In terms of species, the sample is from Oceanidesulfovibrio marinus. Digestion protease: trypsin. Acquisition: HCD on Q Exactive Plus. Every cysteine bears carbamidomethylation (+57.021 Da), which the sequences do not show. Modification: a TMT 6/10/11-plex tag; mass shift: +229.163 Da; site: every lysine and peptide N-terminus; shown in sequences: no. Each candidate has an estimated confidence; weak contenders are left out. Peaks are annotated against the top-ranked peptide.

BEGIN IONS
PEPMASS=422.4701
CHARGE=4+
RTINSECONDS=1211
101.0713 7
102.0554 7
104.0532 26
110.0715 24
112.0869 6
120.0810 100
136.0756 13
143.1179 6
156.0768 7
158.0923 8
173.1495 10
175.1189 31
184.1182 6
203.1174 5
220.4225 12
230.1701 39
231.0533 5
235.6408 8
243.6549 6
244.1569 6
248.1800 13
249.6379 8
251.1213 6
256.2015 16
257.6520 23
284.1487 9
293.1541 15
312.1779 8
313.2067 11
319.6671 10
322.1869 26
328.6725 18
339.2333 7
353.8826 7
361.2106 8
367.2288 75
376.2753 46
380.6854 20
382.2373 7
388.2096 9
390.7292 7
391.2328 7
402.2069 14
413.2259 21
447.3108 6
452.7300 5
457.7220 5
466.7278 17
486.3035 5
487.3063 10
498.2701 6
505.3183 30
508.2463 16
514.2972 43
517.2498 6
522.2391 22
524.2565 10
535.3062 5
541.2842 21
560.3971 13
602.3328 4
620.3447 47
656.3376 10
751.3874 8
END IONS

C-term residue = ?
R, arginine.

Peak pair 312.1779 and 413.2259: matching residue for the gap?
The residue matching the gap of 101.0480 is threonine (T), residue mass 101.0477.

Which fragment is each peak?
101.07 is immonium Q, 102.06 is immonium E, 104.05 is immonium M, 110.07 is immonium H, 112.09 is immonium R-NH3, 120.08 is immonium F, 158.09 is y1-NH3, 175.12 is y1, 230.17 is intact tag, 249.64 is b2(2+), 284.15 is b3-H2O(2+), 293.15 is b3(2+), 312.18 is y2, 319.67 is b4-H2O(2+), 328.67 is b4(2+), 361.21 is b1, 402.21 is b5(2+), 413.23 is y3, 457.72 is b6-H2O(2+), 466.73 is b6(2+), 498.27 is b2, 508.25 is b7-H2O(2+), 517.25 is b7(2+), 524.26 is y4-NH3, 541.28 is y4, 656.34 is b4

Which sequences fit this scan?
MHSAFETIQTHR, probability 0.99